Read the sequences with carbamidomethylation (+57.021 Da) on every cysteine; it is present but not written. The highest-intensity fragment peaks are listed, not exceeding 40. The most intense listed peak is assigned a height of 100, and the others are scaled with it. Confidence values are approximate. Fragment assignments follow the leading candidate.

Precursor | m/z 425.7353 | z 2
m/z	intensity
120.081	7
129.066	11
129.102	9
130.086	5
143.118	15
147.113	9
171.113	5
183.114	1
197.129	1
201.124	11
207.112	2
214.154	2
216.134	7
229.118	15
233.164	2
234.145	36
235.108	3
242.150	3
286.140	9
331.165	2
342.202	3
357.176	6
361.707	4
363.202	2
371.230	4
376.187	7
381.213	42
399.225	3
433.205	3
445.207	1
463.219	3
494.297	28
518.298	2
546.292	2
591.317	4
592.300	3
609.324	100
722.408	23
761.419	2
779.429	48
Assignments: 147.113 = y1, 234.145 = y2, 381.213 = y3, 494.297 = y4, 609.324 = y5, 722.408 = y6, 361.707 = y6(2+), 779.429 = y7, 129.066 = b2, 242.150 = b3, 357.176 = b4, 129.102 = y1-18, 130.086 = y1-17, 216.134 = y2-18, 363.202 = y3-18, 591.317 = y5-18, 592.300 = y5-17, 761.419 = y7-18, 214.154 = a3, 143.118 = internal GI-28, 171.113 = internal GI, 201.124 = internal ID-28, 207.112 = internal FS-28, 229.118 = internal ID, 235.108 = internal FS, 286.140 = internal GID, 342.202 = internal IDI, 376.187 = internal DIF, 399.225 = internal GIDI, 463.219 = internal DIFS, 120.081 = Imm-F
Likeliest peptide: AGIDIFSK
Probability correct: 99%
Competing matches: none close
Calculated monoisotopic mass: 849.4596 Da
Precursor mass error: -4.2 ppm
Intensity explained: 96%
Bonds covered: 7 of 7
From protein: Chloride intracellular channel protein 5 (CLIC5, Q9NZA1)
Protein positions: 273-280
Organism: Homo sapiens

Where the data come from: In terms of species, the sample is from Homo sapiens. MS/MS fragmentation: HCD.